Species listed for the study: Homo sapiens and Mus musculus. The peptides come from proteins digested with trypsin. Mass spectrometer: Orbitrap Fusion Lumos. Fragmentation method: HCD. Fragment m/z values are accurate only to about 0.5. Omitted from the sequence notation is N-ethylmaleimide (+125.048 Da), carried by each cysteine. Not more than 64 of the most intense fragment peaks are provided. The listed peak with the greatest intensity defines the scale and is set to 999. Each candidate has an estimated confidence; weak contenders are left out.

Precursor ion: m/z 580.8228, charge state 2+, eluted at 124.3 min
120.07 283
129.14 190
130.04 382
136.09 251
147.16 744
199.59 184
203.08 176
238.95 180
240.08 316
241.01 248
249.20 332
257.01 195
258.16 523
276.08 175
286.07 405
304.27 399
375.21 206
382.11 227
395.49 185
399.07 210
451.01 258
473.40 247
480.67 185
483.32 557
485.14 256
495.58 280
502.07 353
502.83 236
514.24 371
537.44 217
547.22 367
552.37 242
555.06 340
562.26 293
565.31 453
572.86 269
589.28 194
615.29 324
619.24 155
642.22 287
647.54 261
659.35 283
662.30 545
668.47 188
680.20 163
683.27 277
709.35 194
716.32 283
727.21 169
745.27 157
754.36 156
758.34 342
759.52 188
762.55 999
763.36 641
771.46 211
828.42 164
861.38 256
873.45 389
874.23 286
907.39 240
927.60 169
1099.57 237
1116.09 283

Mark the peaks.
immonium F = 120.07, y(1)-H2O = 129.14, y(1) = 147.16, a(2) = 258.16, y(2) = 276.08, b(2) = 286.07, b(3) = 399.07, y(4) = 502.07, y(5) = 615.29, b(5) = 659.35, b(6)-H2O = 754.36, y(6) = 762.55, y(6) isotope = 763.36

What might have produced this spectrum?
{"CGIFLILEK": "98%"}

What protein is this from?
PCI domain-containing protein 2 (PCID2, Q5JVF3, Homo sapiens), residues 308 to 316; number of other genes with the same peptide: 1.

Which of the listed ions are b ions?
b2, b3 and b5.

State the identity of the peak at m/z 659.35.
m/z 659.35 is assigned as b(5), that is, the first 5 residues (CGIFL), charge 1+.

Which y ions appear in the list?
y1, y2, y4, y5 and y6.